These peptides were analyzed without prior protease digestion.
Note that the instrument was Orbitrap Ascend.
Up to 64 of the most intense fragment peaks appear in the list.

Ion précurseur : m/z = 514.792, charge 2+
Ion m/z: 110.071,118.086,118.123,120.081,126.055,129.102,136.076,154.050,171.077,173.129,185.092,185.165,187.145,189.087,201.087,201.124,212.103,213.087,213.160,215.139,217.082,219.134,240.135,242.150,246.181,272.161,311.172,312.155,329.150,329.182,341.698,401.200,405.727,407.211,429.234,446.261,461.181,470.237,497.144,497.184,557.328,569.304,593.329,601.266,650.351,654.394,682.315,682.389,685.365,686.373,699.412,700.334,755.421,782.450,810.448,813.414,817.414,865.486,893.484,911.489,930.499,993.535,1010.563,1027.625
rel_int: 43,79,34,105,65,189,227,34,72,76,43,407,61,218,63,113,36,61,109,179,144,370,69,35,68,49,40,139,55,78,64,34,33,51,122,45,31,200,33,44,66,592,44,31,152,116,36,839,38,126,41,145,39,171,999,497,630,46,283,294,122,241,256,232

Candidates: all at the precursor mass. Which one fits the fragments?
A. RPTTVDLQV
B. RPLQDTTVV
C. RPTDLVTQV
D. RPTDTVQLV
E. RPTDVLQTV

E; RPTDVLQTV. How many b and y ions match? 2 for A, 2 for B, 6 for C, 3 for D and 9 for E.

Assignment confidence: firm, 99%
Fragment matches:
b7 810.448
b6 682.389
b5 569.304
y2 219.134
b8 911.489
b8-H2O 893.484
b4 470.237
a7 782.450
int. TDVL 429.234
a6 654.394
y2-H2O 201.124
y1 118.086
y3-H2O 329.182
b6²⁺ 341.698
b7²⁺ 405.727